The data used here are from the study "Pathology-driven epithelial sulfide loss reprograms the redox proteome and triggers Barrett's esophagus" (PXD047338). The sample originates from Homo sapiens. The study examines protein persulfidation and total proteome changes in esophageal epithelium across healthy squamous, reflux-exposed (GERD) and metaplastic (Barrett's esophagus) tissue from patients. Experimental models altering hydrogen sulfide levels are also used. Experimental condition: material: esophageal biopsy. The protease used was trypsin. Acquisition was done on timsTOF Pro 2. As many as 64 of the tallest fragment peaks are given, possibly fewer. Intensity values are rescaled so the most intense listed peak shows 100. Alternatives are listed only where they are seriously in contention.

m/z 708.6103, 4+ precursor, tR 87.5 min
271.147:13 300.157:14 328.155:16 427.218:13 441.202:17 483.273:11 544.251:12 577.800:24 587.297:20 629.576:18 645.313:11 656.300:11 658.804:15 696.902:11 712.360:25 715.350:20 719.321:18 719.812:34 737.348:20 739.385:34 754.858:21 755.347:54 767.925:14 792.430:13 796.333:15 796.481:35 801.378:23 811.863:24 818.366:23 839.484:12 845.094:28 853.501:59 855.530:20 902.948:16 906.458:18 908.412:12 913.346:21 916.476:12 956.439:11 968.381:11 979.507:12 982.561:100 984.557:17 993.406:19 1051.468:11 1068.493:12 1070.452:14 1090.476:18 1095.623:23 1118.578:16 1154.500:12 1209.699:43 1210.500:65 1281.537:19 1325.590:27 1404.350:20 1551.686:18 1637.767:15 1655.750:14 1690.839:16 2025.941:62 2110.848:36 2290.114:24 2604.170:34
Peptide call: VEAPSLDVHM(ox)DSPDINIEGPDVKIPK
Confidence: good
Chemical formula: C123H199N31O43S | Theoretical neutral mass: 2830.4059 Da | Error: +2.2 ppm | Protein: Neuroblast differentiation-associated protein AHNAK (AHNAK, Q09666) | Protein positions: 4949-4974 | Taxon: Homo sapiens | Stretches of unproven order: V1-A3, P4-D7, V8-S12, P13-I15, P20-K26
What each peak is: 796.481 -> y7, 853.501 -> y8, 982.561 -> y9, 1095.623 -> y10, 1209.699 -> y11, 767.925 -> y14(2+), 300.157 -> b3, 712.360 -> b7, 811.863 -> b15(2+), 483.273 -> y9-NH3(2+)